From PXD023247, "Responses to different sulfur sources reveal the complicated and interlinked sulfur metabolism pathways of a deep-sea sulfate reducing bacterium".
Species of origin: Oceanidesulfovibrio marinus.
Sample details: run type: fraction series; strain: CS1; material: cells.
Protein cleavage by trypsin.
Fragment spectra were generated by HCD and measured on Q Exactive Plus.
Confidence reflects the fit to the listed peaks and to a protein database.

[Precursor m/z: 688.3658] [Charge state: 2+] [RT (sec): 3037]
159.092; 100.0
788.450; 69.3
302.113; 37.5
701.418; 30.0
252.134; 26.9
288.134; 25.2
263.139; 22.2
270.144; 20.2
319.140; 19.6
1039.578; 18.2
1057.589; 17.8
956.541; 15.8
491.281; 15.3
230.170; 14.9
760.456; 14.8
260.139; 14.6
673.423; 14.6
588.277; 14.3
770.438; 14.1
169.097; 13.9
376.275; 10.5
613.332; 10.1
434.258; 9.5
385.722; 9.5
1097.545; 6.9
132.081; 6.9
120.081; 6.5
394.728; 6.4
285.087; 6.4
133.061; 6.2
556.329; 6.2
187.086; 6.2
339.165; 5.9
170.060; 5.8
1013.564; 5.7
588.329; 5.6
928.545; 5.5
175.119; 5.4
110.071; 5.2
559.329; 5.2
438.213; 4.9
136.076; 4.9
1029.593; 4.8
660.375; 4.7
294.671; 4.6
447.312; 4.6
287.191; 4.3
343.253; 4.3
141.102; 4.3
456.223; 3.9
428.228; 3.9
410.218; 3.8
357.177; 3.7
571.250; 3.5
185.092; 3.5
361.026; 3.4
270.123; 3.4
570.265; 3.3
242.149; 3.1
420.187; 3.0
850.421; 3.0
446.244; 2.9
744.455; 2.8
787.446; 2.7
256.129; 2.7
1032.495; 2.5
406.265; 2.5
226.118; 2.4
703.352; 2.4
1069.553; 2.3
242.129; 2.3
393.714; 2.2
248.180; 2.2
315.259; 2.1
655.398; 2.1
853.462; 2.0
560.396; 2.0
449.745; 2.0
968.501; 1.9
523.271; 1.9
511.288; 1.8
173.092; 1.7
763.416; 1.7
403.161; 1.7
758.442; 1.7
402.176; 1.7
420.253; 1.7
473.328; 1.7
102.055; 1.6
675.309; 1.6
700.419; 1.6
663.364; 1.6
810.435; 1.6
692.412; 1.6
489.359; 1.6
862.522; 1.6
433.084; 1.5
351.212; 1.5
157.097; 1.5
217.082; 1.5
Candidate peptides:
#1 [+229.1629]-GFGPLSPATWN - 99%
Modified residues: a TMT 6/10/11-plex tag on the N-terminus | Precursor error: +2.6 ppm | Matched intensity: 71% | Bonds covered: 9 of 10 | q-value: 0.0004 | Source protein: Formate dehydrogenase accessory protein FdhE (fdhE, A0A6P1ZDB5) | Protein positions: 294-304 | Protein's organism: Oceanidesulfovibrio marinus | Neutral mass: 1374.717 Da | Termini: one end was not made by the enzyme
Fragment assignments: 120.081 -> imm(F); 133.061 -> y1; 141.102 -> int PA-CO; 157.097 -> int SP-CO; 159.092 -> imm(W); 169.097 -> int PA; 173.092 -> int AT; 185.092 -> int SP; 230.170 -> cleaved tag; 252.134 -> int PAT-H2O; 256.129 -> int SPA; 260.139 -> int TW-CO; 270.123 -> int TW-H2O; 270.144 -> int PAT; 287.191 -> b1; 288.134 -> int TW; 302.113 -> y2-NH3; 319.140 -> y2; 357.177 -> int SPAT; 402.176 -> y3-H2O; 403.161 -> y3-NH3; 406.265 -> a2; 420.187 -> y3; 434.258 -> b2; 456.223 -> int PATW; 491.281 -> b3; 570.265 -> y5-H2O; 571.250 -> y5-NH3; 588.277 -> y5; 588.329 -> b4; 673.423 -> a5; 675.309 -> y6; 701.418 -> b5; 760.456 -> a6; 770.438 -> b6-H2O; 788.450 -> b6; 928.545 -> a8; 956.541 -> b8; 1029.593 -> a9; 1039.578 -> b9-H2O; 1057.589 -> b9